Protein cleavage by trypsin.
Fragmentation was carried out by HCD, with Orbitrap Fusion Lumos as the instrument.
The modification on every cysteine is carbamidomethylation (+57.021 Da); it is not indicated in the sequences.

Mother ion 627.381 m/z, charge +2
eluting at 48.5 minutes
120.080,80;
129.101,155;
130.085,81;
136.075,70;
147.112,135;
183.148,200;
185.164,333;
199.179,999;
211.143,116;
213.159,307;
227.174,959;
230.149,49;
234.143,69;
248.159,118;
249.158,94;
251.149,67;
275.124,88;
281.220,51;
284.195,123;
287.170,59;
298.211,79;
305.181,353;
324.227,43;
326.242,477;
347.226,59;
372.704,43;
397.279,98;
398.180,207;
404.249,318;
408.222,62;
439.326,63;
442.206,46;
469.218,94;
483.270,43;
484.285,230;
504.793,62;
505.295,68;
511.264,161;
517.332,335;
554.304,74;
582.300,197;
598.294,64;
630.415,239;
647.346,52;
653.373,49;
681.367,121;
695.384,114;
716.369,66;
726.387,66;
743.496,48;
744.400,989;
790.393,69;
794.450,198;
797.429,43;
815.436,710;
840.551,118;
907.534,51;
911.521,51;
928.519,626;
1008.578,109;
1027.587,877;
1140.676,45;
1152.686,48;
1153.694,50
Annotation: 147.112 is y1 +K; 234.143 is y2 +S; 347.226 is y3 +I; 484.285 is y4 +H; 647.346 is y5 +Y; 744.400 is y6 +P; 372.704 is y6(2+); 815.436 is y7 +A; 408.222 is y7(2+); 928.519 is y8 +L; 1027.587 is y9 +V; 1140.676 is y10 +I; 227.174 is b2 +II; 326.242 is b3 +V; 439.326 is b4 +L; 907.534 is b8; 129.101 is y1-H2O; 130.085 is y1-NH3; 726.387 is y6-H2O; 797.429 is y7-H2O; 505.295 is y9-H2O(2+); 199.179 is a2; 185.164 is internal IV-CO; 213.159 is internal IV; 251.149 is internal HI; 284.195 is internal VLA; 397.279 is internal IVLA; 398.180 is internal PYH; 469.218 is internal APYH; 511.264 is internal PYHI; 598.294 is internal PYHIS; 136.075 is immonium Y
Candidates, best first: {"IIVLAPYHISK": "99%"}
Chemical formula: C61H100N14O14
Matched intensity: 69%
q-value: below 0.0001
Residues whose order the peaks leave open: none